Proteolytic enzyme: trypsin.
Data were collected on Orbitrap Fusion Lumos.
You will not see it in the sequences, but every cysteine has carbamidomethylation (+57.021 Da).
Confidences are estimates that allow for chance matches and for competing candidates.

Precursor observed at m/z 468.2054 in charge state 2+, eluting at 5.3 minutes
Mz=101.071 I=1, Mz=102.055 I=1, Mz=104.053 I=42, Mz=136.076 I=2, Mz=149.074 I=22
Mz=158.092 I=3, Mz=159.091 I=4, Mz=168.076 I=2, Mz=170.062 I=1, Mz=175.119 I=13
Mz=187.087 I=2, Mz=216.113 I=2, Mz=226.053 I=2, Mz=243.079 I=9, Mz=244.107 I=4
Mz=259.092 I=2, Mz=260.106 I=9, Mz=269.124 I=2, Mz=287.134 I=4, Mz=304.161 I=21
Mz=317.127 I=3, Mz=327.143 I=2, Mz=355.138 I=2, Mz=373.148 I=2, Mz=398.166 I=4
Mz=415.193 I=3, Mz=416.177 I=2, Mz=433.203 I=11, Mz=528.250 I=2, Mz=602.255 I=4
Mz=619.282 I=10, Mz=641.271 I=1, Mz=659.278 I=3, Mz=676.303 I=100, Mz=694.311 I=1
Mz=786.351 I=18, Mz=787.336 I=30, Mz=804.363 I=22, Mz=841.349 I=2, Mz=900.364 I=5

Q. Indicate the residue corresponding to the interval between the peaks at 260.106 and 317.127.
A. The gap amounts to 57.021; the matching residue is glycine (G) at residue mass 57.021.

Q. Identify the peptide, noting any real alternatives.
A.
1) MQGWEER (confidence 0.99)

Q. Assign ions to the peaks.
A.
101.071,Q immonium
102.055,E immonium
104.053,M immonium
158.092,y1-NH3+
159.091,W immonium
175.119,y1+
216.113,int GW-CO
243.079,b2-NH3+
244.107,int GW
259.092,int EE
260.106,b2+
287.134,y2-NH3+
304.161,y2+
317.127,b3+
355.138,int GWE-H2O
373.148,int GWE
415.193,y3-H2O+
416.177,y3-NH3+
433.203,y3+
602.255,y4-NH3+
619.282,y4+
659.278,y5-NH3+
676.303,y5+
786.351,y6-H2O+
787.336,y6-NH3+
804.363,y6+

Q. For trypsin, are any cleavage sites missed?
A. None present.

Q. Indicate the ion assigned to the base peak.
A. It is y5+ at m/z 676.303: the last 5 residues (GWEER), charge 1+.

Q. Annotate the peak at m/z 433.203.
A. The ion y3+ accounts for m/z 433.203: the last 3 residues (EER), charge 1+.

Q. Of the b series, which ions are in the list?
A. b2 and b3.